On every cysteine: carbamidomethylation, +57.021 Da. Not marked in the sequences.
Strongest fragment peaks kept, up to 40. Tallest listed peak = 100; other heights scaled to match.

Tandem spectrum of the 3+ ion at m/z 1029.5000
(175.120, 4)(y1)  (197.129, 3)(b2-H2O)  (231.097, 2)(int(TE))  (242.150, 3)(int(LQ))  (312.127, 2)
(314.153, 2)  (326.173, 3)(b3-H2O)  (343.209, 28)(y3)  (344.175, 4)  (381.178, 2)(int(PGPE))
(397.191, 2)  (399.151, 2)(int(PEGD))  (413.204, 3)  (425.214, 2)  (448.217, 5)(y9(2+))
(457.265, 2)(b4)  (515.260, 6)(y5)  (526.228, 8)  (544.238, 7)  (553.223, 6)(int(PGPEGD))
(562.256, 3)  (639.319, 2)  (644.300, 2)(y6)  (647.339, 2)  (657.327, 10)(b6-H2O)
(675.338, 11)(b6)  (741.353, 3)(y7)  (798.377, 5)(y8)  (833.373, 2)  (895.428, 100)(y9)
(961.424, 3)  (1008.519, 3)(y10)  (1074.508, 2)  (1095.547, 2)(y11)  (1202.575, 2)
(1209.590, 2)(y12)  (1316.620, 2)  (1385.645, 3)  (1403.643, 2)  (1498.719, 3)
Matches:
1. ITELSMPSDQYELQLQNSIPGPEGDPAR as its M+1 isotope (confidence 0.90)
Chemical formula: C132H209N35O48S
Calculated monoisotopic mass: 3084.4710 Da
Intensity explained: 78%
Cleavages seen: 12 of 27
Source protein: Nuclear pore membrane glycoprotein 210 (NUP210, Q8TEM1)
Location: 271-298
Protein's organism: Homo sapiens
Neutral mass: 3085.478 Da (M+1 peak)
Order not fixed by the main ion series: I1-L4, S5-M6, P7-Q16, G24-D25, P26-A27

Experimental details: The biological material was derived from Homo sapiens. Protease: trypsin. Fragmentation | HCD.